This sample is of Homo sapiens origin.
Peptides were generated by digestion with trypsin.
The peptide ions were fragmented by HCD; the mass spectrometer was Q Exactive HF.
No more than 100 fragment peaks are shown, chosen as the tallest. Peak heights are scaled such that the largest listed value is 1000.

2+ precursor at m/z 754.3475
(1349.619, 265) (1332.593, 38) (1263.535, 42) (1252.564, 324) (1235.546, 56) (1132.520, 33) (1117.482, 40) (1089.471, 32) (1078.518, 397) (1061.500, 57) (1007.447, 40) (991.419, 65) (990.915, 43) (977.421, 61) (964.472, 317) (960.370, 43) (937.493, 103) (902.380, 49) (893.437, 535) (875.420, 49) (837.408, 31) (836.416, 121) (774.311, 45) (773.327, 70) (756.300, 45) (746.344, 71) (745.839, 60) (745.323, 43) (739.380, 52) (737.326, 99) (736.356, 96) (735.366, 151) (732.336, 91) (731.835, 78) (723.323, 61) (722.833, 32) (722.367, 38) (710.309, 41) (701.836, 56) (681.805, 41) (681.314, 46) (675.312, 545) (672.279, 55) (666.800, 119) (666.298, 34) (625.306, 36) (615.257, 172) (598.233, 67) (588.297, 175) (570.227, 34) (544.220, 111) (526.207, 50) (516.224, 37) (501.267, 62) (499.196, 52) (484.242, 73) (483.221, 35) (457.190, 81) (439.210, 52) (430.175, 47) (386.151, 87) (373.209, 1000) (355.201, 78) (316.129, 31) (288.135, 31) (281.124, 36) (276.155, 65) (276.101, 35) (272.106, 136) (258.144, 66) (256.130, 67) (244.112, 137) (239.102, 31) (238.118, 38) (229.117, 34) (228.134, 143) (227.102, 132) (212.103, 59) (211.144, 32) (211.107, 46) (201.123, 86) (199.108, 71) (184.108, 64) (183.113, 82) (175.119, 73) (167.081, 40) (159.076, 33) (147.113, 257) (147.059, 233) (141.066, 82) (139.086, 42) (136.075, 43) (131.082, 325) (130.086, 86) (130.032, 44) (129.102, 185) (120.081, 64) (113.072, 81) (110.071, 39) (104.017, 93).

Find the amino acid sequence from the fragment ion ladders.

The precursor appears at m/z 754.3475 with charge 2+; its neutral mass is 1506.680 Da.

The y series goes from the C-terminus, and its starting value is water plus a proton (19.018):
y1 147.113: +128.095 = K
y2 276.155: +129.042 = E
y3 373.209: +97.054 = P
y4 501.267: +128.058 = Q
y5 588.297: +87.030 = S
y6 735.366: +147.069 = F
y7 836.416: +101.050 = T
y8 893.437: +57.021 = G
y9 964.472: +71.035 = A
y10 1078.518: +114.046 = N
y11 1252.564: +174.046 = C(+71.04)
y12 1349.619: +97.055 = P
Gap from the last y ion to MH+: 158.07 = a gap that could be A + S, or G + T

b series, N-terminal residue first, counted from a proton (1.007):
b(n) 159.076: +158.069 = a gap that could be A + S, or G + T
b(n) 256.130: +97.054 = P
b(n) 430.175: +174.045 = C(+71.04)
b(n) 544.220: +114.045 = N
b(n) 615.257: +71.037 = A
b(n) 672.279: +57.022 = G
b(n) 773.327: +101.048 = T

These singly charged ions give only part of the sequence: <158.069>PC[Propionamide]NAGTFSQPEK.

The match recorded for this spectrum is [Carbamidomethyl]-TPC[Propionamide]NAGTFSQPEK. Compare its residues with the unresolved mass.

158.069: [Carbamidomethyl]-T, 158.069 by calculation
Peptide mass: 1506.677 Da (calculated).

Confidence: fairly high, 85%
Fragment ions: F immonium = 120.081; y(1)-H2O = 129.102; y(1)-NH3 = 130.086; a(1) = 131.082; y(1) = 147.113; b(1) = 159.076; PE-CO internal = 199.108; PE internal = 227.102; a(2) = 228.134; b(2)-H2O = 238.118; PC[Propionamide]-CO internal = 244.112; b(2) = 256.130; y(2)-H2O = 258.144; PC[Propionamide] internal = 272.106; y(2) = 276.155; y(3)-H2O = 355.201; y(3) = 373.209; PC[Propionamide]N internal = 386.151; b(3) = 430.175; PC[Propionamide]NA internal = 457.190; y(4)-NH3 = 484.242; y(4) = 501.267; a(4) = 516.224; b(4)-H2O = 526.207; b(4) = 544.220; y(5) = 588.297; b(5)-NH3 = 598.233; b(5) = 615.257; y(12)-NH3²⁺ = 666.800; b(6) = 672.279; y(12)²⁺ = 675.312; y(6) = 735.366; precursor-NH3²⁺ = 745.839; precursor-NH3²⁺ isotope = 746.344; b(7)-NH3 = 756.300; b(7) = 773.327; y(7) = 836.416; y(8)-H2O = 875.420; y(8) = 893.437; b(8)-H2O = 902.380; y(9) = 964.472; y(10)-NH3 = 1061.500; y(10) = 1078.518; b(10)-H2O = 1117.482; y(11)-NH3 = 1235.546; y(11) = 1252.564; y(12)-NH3 = 1332.593; y(12) = 1349.619